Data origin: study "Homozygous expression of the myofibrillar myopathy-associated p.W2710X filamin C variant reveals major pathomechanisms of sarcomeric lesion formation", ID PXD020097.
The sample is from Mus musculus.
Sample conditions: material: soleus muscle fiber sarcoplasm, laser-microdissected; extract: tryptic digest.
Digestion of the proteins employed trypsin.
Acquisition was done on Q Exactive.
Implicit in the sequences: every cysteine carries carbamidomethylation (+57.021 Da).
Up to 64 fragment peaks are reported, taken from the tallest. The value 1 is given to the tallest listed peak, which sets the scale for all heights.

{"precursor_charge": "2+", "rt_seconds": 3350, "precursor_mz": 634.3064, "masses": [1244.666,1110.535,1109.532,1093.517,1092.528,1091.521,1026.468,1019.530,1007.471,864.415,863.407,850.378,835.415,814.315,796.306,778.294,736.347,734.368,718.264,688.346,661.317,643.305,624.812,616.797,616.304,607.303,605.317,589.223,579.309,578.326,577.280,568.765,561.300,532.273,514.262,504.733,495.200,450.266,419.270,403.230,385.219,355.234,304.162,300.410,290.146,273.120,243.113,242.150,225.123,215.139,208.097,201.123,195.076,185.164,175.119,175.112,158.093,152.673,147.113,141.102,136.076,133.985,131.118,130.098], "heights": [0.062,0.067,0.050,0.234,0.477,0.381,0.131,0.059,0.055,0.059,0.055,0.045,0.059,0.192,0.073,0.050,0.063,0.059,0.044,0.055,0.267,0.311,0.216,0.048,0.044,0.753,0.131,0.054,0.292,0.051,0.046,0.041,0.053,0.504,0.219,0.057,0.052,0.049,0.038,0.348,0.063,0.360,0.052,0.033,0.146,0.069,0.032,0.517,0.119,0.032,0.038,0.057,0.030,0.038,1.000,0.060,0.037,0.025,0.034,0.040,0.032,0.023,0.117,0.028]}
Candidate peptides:
* IQLVEEELDR and an aluminium ion in place of three protons (+23.958 Da), position not fixed by the fragments: highly likely, 90%
Neutral mass: 1266.598 Da
Matched peaks: 175.119: y1, 290.146: y2, 403.230: y3, 532.273: y4, 661.317: y5, 814.315: y6, 1026.468: y8, 242.150: b2, 355.234: b3, 607.303: b5, 736.347: b6, 158.093: y1-NH3, 273.120: y2-NH3, 385.219: y3-H2O, 514.262: y4-H2O, 643.305: y5-H2O, 796.306: y6-H2O, 504.733: y8-H2O++, 568.765: y9-H2O++, 225.123: b2-NH3, 579.309: a5, 495.200: internal LVE[Cation:Al]E